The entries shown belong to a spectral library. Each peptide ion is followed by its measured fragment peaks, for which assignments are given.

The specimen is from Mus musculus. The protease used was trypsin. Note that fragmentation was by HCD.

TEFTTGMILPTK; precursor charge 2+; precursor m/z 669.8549
101.0714 290
102.0556 127 imm E
104.0534 424 imm M
110.0717 543
115.0871 616
120.0811 999 imm F
129.1026 657 y_1-H2O
130.0865 454 y_1-NH3
133.0432 145
136.0759 636
140.0706 163
143.0816 371
147.1130 726 y_1
157.1339 184
159.0917 133
166.0612 159
175.1192 162
185.0924 146
201.1236 142
203.1028 686 a_2
207.1252 127
228.1345 206
231.0970 649 b_2
235.1193 492
249.1225 121 int(FT)
345.2134 731 y_3
383.7323 404
388.7265 127
432.2596 390
458.2980 221 y_4
558.3627 121
604.3197 159
629.3972 360
630.4097 125
721.3605 124
795.4075 138
860.4950 135 y_8
863.5143 176
961.5430 133 y_9
1108.6021 135 y_10
Assignment confidence: 99%

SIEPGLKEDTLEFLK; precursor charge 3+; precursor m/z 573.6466
120.0811 230 imm F
128.1073 41
129.1025 239 y_1-H2O
130.0865 84 y_1-NH3
136.0757 68
143.1180 99 int(GL-CO)
147.1130 152 y_1
155.0815 88 int(PG)
169.1334 43
171.1127 26 int(GL)
173.1286 999 a_2
175.1192 47
191.1176 41
201.1235 252 b_2
209.0915 35
217.1368 36
219.1125 29
223.1080 26
232.1113 46
260.1968 91 y_2
268.1655 49 int(PGL)
330.1679 27 b_3
351.2030 44
407.2666 77 y_3
536.3110 56 y_4
561.8067 34 y_9++
647.3582 40
649.3947 26 y_5
695.3846 150 y_12++
736.3466 33
750.4429 33 y_6
750.9003 86 y_13-H2O++
865.4621 46 y_7
919.4863 25
976.5008 30 y_8-H2O
978.4774 30
983.5193 43
994.5088 83 y_8
1122.6001 51 y_9
1130.5769 30
Assignment confidence: 99%

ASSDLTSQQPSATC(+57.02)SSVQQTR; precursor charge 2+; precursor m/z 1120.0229
168.0658 24
175.1196 45 y_1
186.0763 19
204.0863 82
276.1674 69 y_2
361.1361 63 b_4
404.2256 64 y_3
446.2216 23
456.2101 23 b_5-H2O
474.2188 61 b_5
532.2847 102 y_4
539.2482 40
554.3016 21
557.2603 69 b_6-H2O
575.2669 65 b_6
626.2756 19
644.2905 25 b_7-H2O
662.3041 22 b_7
718.3861 41 y_6
772.3465 67 b_8-H2O
790.3604 25 b_8
805.4164 58 y_7
918.4149 74 b_9
965.4433 85 y_8
1056.5347 20
1066.4969 145 y_9
1087.9633 78
1137.5331 44 y_10
1138.5173 37
1224.5740 25 y_11
1303.6033 59 y_12-H2O
1321.6188 999 y_12
1431.6620 19 y_13-H2O
1432.6592 75 y_13-NH3
1449.6772 161 y_13
1577.7305 63 y_14
1647.7378 22 y_15-NH3
1664.7690 116 y_15
1765.8185 61 y_16
1766.7991 46
Assignment confidence: 99%

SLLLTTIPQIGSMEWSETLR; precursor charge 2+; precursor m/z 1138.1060
170.4040 20
170.4207 47
170.5322 22
173.1286 22 a_2
175.1194 22 y_1
201.1235 66 b_2
226.1183 27 int(PQ)
227.1754 25 int(LL)
280.1663 22
284.1611 27
296.1969 39 b_3-H2O
298.1762 27
310.2124 25
314.2076 142 b_3
379.2344 24
397.2447 62
409.2816 38 b_4-H2O
411.2600 21
427.2918 82 b_4
480.2816 61
492.3185 24
498.2920 51
510.3294 61 b_5-H2O
528.3394 20 b_5
575.3556 44
576.3448 23
593.3660 154
611.3771 79 b_6-H2O
706.4509 46
724.4623 33 b_7-H2O
767.3722 26 y_13++
791.4058 45 y_6
1195.5422 113 y_10
1308.6268 40 y_11
1515.7312 31 y_13-H2O
1516.7175 36 y_13-NH3
1533.7378 999 y_13
1646.8229 60 y_14
1747.8702 55 y_15
1848.9189 46 y_16
Assignment confidence: 99%

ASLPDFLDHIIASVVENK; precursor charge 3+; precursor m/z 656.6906
136.0758 351
138.0551 587
147.1129 480 y_1
159.0767 335 b_2
168.0657 447
173.1287 412
186.0764 229
199.1808 230
201.1237 535
204.0869 599
213.0873 600
226.1180 321
229.1181 292
244.1298 231 y_2-NH3
254.1495 621 b_3-H2O
261.1561 986 y_2
274.0925 999
360.1556 396 int(PDF)
363.1659 340
372.1895 407 y_3-H2O
390.2007 352 y_3
489.2660 316 y_4
546.2780 252 b_10-H2O++
588.2556 333
675.3663 319 y_6
697.3322 274
718.3901 335
725.3228 848 int(PDFLDH)
742.9102 242 y_13++
746.4057 636 y_7
809.4153 261
810.4191 338
838.4075 691
848.9470 495 y_15++
859.4910 580 y_8
951.4949 262
1022.5320 252
1037.5237 471
1109.6025 263
1190.6215 256
Assignment confidence: 90%